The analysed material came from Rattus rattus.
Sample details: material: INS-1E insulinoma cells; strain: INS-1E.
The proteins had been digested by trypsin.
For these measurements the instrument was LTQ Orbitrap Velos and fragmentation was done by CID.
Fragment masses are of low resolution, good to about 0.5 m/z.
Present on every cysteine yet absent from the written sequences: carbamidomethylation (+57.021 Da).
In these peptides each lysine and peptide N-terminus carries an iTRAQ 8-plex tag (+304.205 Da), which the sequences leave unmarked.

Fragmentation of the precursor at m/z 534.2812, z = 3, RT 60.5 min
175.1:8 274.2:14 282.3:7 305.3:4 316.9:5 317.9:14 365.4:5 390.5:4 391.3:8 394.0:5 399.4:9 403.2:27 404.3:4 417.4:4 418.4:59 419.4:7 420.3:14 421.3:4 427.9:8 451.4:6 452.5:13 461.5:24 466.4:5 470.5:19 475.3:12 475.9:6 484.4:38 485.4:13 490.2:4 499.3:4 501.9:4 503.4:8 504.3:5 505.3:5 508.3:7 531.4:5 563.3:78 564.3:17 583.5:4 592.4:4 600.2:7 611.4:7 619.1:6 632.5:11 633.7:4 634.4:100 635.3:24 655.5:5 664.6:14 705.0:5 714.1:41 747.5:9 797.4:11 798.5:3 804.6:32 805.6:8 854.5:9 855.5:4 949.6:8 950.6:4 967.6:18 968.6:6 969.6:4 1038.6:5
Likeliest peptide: LLTDGYACEVR
ID confidence: 99%
Monoisotopic mass: 1599.8233 Da | Matched intensity: 76% | Cleavages seen: 9 of 10 | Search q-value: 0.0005 | Order taken from the database: C8-E9
Assignments: 175.1 = y1; 274.2 = y2; 282.3 = y4^2+; 317.9 = y5^2+; 399.4 = y6^2+; 403.2 = y3 or b5^2+; 418.4 = b1; 419.4 = b1 iso1; 427.9 = y7^2+; 475.3 = b6-H2O^2+; 484.4 = b6^2+; 503.4 = a2; 531.4 = b2; 563.3 = y4; 564.3 = y4 iso1; 592.4 = y10^2+; 632.5 = b3; 634.4 = y5; 635.3 = y5 iso1; 655.5 = b9-H2O^2+; 664.6 = b9^2+; 705.0 = b10-H2O^2+; 714.1 = b10^2+; 747.5 = b4; 797.4 = y6; 798.5 = y6 iso1; 804.6 = b5; 805.6 = b5 iso1; 854.5 = y7; 855.5 = y7 iso1; 949.6 = b6-H2O; 950.6 = b6-H2O iso1; 967.6 = b6; 968.6 = b6 iso1; 1038.6 = b7